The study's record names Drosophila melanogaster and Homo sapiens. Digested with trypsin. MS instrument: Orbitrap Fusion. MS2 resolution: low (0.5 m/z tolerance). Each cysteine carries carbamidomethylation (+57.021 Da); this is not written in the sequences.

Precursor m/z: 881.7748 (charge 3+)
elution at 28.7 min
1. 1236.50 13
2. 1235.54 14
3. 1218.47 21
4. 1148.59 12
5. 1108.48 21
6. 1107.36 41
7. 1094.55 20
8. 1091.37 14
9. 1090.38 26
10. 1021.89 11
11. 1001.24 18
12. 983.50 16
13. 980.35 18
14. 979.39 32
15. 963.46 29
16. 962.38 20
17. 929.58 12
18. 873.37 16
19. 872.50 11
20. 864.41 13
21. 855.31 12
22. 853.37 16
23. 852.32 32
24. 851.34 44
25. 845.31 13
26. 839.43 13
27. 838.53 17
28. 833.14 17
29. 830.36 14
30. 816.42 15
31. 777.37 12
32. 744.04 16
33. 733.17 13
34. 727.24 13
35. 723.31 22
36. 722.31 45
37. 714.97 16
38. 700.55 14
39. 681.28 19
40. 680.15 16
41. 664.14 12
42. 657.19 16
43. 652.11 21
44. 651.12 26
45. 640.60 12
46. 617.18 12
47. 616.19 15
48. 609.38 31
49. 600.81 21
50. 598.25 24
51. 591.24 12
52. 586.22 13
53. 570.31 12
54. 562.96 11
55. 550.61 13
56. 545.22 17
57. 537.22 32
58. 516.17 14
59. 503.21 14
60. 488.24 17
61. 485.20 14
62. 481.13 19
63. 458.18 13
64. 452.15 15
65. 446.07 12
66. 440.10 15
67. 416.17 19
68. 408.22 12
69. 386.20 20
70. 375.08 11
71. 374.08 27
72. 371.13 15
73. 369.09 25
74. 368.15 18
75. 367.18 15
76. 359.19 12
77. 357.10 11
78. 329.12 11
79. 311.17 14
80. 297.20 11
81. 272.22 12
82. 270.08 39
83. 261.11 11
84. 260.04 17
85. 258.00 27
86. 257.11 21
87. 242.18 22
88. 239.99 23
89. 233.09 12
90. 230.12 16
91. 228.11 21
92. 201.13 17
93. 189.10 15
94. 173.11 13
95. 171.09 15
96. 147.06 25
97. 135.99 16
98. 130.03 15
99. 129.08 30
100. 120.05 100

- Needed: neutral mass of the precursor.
  M = (m/z − 1.00728) × 3 = 2642.303 Da.

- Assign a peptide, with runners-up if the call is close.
  STVQSIQEQFFIQQQEANYNLK [0.99]

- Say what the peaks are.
  120.05 = F immonium | 135.99 = Y immonium | 147.06 = y1 | 189.10 = b2 | 260.04 = y2 or a3 | 270.08 = b3-H2O | 357.10 = y3-NH3 | 374.08 = y3 | 416.17 = b4 | 485.20 = b5-H2O | 503.21 = b5 | 537.22 = y4 | 598.25 = b6-H2O | 616.19 = b6 | 722.31 = y6 | 723.31 = y6 13C | 727.24 = b7-NH3 | 845.31 = a8 | 851.34 = y7 | 855.31 = b8-H2O | 873.37 = b8 | 962.38 = y8-NH3 | 979.39 = y8 | 980.35 = y8 13C | 1107.36 = y9 | 1108.48 = y9 13C | 1218.47 = y10-NH3 | 1235.54 = y10 | 1236.50 = y10 13C

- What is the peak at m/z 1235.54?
  Identity of m/z 1235.54: y10 - the last 10 residues (QQQEANYNLK), charge 1+.

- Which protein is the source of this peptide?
  Nipped-B protein (Nipped-B, Q7PLI2, Drosophila melanogaster), residues 226 to 247; it is shared, with other genes numbering 1.